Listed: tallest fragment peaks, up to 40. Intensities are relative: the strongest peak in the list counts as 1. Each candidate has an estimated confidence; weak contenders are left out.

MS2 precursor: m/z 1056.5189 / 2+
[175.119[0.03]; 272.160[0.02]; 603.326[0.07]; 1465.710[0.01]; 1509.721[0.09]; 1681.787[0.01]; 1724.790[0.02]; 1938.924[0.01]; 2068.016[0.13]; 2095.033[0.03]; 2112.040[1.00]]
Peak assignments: 175.119 -> y1 | 272.160 -> b3 | 603.326 -> y4 | 1509.721 -> b14 | 1724.790 -> y14-NH3 | 2112.040 -> precursor
Peptide candidates:
1) TLGVPAQETFQTVDLWER with a sodium ion in place of a proton (+21.982 Da) (unlocalised), 40%
2) something else, 60%

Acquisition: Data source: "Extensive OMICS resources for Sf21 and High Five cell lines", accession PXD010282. Species in the dataset: Spodoptera frugiperda and Trichoplusia ni. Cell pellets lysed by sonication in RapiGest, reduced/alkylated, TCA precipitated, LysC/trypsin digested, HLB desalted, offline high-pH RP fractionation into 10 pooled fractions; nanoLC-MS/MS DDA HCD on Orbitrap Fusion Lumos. Sample details: strain: High Five; material: cells; extract: tryptic peptides, high pH reversed-phase prefractionated; method: MaxQuant Andromeda peak list, HCD FTMS. The peptides come from proteins digested with trypsin. Peaks come from MaxQuant's processed lists, in which most multiply charged fragments are given as 1+.